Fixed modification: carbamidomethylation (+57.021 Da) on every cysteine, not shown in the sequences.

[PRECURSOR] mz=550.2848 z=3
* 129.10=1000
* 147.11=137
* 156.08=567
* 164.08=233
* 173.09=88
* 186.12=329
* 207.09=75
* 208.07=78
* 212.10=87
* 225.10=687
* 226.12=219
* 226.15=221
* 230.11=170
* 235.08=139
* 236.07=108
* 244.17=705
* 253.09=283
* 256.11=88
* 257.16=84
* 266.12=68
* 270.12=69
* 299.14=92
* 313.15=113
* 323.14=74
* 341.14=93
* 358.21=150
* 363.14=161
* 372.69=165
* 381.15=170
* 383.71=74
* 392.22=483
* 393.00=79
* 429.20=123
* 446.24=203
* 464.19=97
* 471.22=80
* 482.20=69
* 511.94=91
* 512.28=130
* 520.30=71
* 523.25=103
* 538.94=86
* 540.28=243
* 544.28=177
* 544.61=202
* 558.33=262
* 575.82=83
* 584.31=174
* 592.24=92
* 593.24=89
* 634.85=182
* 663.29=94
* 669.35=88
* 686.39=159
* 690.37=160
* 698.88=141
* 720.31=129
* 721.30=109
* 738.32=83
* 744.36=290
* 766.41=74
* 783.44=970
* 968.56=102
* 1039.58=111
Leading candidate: DHQTQAGKPQSLNPK
Match confidence: very strong, 99%
Modified residues: none | Chemical formula: C69H113N23O24 | Theoretical neutral mass: 1647.8329 Da | Precursor error: -0.2 ppm | Explained intensity: 76% | Backbone bonds with an ion: 13 of 14 | Measured neutral mass: 1647.833 Da | Order taken from the database: S11-L12
Matched peaks:
147.11  y1
244.17  y2
358.21  y3
558.33  y5
686.39  y6
783.44  y7
392.22  y7 2+
968.56  y9
1039.58  y10
520.30  y10 2+
634.85  y12 2+
698.88  y13 2+
511.94  y14 3+
253.09  b2
381.15  b3
482.20  b4
738.32  b7
129.10  y1-H2O
226.15  y2-H2O
669.35  y6-NH3
766.41  y7-NH3
383.71  y7-NH3 2+
575.82  y11-NH3 2+
690.37  y13-NH3 2+
235.08  b2-H2O
363.14  b3-H2O
464.19  b4-H2O
592.24  b5-H2O
593.24  b5-NH3
663.29  b6-H2O
720.31  b7-H2O
225.10  a2
544.28  precursor-H2O 3+
544.61  precursor-NH3 3+
186.12  int. GK
212.10  int. NP
226.12  int. PQ
230.11  int. QT
257.16  int. AGK
266.12  int. HQ
313.15  int. PQS
540.28  int. PQSLN
512.28  y14 3+ iso1

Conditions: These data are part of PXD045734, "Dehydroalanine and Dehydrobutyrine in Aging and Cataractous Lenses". In terms of species, the sample is from Homo sapiens. The protease used was trypsin. Measured on Q Exactive (HCD).